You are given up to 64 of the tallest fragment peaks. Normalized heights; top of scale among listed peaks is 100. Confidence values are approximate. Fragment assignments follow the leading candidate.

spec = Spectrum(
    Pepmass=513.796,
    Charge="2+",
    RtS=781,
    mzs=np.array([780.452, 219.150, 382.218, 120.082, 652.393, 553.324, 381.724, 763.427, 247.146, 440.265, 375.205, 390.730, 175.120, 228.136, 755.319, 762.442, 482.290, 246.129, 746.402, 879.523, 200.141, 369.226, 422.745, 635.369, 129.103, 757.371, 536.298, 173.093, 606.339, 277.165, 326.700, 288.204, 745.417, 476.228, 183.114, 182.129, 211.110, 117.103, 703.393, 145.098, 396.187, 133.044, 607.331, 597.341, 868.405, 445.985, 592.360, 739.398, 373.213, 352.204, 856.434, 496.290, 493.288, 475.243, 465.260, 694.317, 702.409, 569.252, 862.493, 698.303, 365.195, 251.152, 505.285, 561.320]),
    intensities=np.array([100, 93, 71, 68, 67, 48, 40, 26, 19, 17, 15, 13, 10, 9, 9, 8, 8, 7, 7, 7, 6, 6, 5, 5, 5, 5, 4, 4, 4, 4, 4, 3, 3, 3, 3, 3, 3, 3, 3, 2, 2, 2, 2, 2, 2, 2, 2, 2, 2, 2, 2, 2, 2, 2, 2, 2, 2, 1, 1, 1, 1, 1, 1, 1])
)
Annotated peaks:
175.120: y1 +R
288.204: y2 +L
482.290: y3 +H[+57.0215]
553.324: y4 +A
277.165: y4^2+
652.393: y5 +V
326.700: y5^2+
780.452: y6 +Q
390.730: y6^2+
879.523: y7 +V
440.265: y7^2+
247.146: b2 +FV
375.205: b3 +Q
739.398: b6 +VAH[+57.0215]
465.260: y3-NH3
536.298: y4-NH3
635.369: y5-NH3
763.427: y6-NH3
382.218: y6-NH3^2+
862.493: y7-NH3
219.150: a2
505.285: p-NH3^2+
200.141: int(VQ-CO)
228.136: int(VQ)
365.195: int(VAH[+57.0215])
120.082: F immonium
Interpretation: FVQVAH[+57.0215]LR
ID confidence: fairly confident, 90%
Modifications: carbamidomethylation on H6; Molecular formula: C47H75N15O11; Matched intensity: 80%; Observed mass: 1025.577 Da; Residues the ladder does not order: none

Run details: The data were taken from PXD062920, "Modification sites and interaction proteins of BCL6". Species of origin: Homo sapiens. Conditions of this sample: material: BCL6 immunocomplex gel band; extract: BCL6 immunoprecipitation, in-gel trypsin digest; treatment: bait: BCL6. The peptides come from proteins digested with trypsin. The mass spectrometer used was Orbitrap Fusion Lumos, with HCD as the fragmentation method.